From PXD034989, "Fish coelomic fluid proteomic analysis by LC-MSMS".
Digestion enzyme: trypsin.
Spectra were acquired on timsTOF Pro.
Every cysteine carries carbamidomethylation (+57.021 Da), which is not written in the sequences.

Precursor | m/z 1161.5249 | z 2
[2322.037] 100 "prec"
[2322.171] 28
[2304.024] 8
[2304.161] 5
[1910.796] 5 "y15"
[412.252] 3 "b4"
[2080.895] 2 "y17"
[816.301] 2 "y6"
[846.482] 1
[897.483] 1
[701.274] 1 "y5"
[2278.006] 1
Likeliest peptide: QIGIPYDVQYTDIDYM(+15.99)EDK, tentative, 60%; or anything else, tentative, 40%